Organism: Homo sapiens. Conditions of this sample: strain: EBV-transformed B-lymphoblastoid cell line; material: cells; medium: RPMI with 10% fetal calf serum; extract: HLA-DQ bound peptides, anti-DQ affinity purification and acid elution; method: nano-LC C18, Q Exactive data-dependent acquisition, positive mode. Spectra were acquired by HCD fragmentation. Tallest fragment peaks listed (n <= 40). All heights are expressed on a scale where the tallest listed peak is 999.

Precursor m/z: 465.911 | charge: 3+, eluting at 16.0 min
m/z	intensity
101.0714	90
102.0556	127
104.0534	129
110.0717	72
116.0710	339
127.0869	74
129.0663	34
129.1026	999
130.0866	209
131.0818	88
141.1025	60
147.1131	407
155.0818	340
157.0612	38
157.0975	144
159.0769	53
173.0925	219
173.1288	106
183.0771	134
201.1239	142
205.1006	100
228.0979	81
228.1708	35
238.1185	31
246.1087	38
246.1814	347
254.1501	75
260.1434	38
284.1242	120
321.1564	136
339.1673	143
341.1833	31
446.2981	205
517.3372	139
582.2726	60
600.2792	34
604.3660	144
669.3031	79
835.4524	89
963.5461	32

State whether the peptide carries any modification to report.
None.

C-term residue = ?
Residue: lysine (K).

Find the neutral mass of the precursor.
1394.711 Da, i.e. (m/z − 1.00728) × 3.

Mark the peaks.
mz,ion
147.1131,y1
246.1814,y2
446.2981,y4
517.3372,y5
604.3660,y6
835.4524,y9
963.5461,y10
129.1026,y1-H2O
130.0866,y1-NH3
228.1708,y2-H2O
183.0771,b2-H2O
284.1242,b3-H2O
600.2792,b6-H2O
102.0556,a1
173.0925,a2
131.0818,int(SA-CO)
159.0769,int(SA)
173.1288,int(SI-CO)
201.1239,int(SI)
228.0979,int(SSA-H2O)
246.1087,int(SSA)
260.1434,int(MK)
104.0534,imm(M)

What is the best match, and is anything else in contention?
- EATMKGSSSASIVK	very strong, 99%

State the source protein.
Desmoglein-2 (DSG2, Q14126), residues 693 to 706.